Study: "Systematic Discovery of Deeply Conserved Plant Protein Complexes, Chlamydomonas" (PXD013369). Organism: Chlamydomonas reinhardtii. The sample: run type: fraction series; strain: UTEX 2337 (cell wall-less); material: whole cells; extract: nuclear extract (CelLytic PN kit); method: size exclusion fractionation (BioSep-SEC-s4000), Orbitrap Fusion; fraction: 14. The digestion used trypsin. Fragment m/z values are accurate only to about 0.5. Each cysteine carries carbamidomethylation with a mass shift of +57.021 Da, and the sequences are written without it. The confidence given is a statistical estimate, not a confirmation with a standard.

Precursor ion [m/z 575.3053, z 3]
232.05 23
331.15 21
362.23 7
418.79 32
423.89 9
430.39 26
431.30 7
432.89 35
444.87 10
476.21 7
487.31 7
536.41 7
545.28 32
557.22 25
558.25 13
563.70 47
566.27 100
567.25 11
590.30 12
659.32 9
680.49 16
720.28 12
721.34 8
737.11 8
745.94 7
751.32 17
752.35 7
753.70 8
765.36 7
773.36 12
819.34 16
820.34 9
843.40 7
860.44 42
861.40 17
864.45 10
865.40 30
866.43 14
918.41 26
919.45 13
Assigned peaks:
ion	m/z
b(8)-H2O++	423.89
b(8)++	432.89
b(9)++	476.21
y(9)++	487.31
y(5)	545.28
b(11)++	590.30
y(6)	659.32
b(13)-H2O++	680.49
b(14)++	745.94
b(7)	751.32
b(7) isotope	752.35
y(7)	773.36
y(8)-NH3	843.40
y(8)	860.44
y(8) isotope	861.40
b(8)	864.45
Peptide candidates:
1. VTGHENLLSNNPTLSK	probable
Modified residues: none | Molecular formula: C73H122N22O26 | Backbone bonds with an ion: 6 of 15 | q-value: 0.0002 | Precursor neutral mass: 1722.894 Da